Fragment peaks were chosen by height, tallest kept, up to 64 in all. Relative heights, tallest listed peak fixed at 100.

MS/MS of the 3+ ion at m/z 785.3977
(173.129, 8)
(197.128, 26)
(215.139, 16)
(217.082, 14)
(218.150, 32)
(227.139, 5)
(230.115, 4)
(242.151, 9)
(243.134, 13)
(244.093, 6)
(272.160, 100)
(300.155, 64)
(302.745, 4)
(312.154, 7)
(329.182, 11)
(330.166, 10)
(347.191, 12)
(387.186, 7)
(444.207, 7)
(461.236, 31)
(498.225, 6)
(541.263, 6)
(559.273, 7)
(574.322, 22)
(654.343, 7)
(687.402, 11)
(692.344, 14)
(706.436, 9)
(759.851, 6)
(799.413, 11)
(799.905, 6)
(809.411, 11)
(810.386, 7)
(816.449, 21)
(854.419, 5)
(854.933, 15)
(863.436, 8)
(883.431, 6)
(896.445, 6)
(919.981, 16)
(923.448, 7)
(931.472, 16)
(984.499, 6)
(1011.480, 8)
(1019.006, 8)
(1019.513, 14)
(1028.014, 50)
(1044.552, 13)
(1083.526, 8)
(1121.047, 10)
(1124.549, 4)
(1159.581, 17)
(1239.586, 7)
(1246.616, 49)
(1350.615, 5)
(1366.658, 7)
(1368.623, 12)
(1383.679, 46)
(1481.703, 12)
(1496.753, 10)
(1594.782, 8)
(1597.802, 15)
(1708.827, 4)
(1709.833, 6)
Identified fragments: y_2 +AK (218.15), y_3 +E (347.19), y_4 +N (461.24), y_5 +L (574.32), y_6 +L (687.40), y_7 +E (816.45), y_8 +D (931.47), y_9 +L (1044.55), y_10 +D (1159.58), y_11 +S (1246.62), y_12 +H (1383.68), y_12²⁺ (692.34), y_13 +L (1496.75), y_14 +T (1597.80), y_14²⁺ (799.41), y_15²⁺ +Q (863.44), y_16²⁺ +L (919.98), y_17²⁺ +E (984.50), y_18²⁺ +S (1028.01), y_19²⁺ +E(cam) (1121.05), b_2 +LE(cam) (300.16), b_3 +S (387.19), y_3-H2O (329.18), y_3-NH3 (330.17), y_4-NH3 (444.21), y_12-NH3 (1366.66), y_15-NH3 (1708.83), y_15-H2O²⁺ (854.42), y_15-NH3²⁺ (854.93), y_18-H2O²⁺ (1019.01), y_18-NH3²⁺ (1019.51), b_4-H2O (498.23), a_2 (272.16), internal TL-H2O (197.13), internal TL (215.14), internal SE (217.08), internal QT (230.12), internal LQ (242.15), internal EL (243.13), internal NE (244.09), y_15-NH3 isotope (1709.83)
Best hit: LE(cam)SELQTLHSDLDELLNEAK - 85%
Modified residues: carbamidomethylation on E2; Error: +2.7 ppm; Cleavages seen: 18 of 19; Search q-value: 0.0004; Precursor neutral mass: 2353.171 Da; Order not fixed by the main ion series: A19-K20

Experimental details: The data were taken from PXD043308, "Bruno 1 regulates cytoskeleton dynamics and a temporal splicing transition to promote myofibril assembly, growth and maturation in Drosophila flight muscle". organism=Drosophila melanogaster. Dissected flight muscle (30 flies per sample) processed with iST kit (trypsin); peptides separated on 25 cm C18 nanoLC column, 100 min gradient; Q Exactive HF, data-dependent top-10 acquisition, label-free. Conditions of this sample: material: flight muscle. Digested with trypsin. Note that the data were acquired on Q Exactive HF with HCD fragmentation.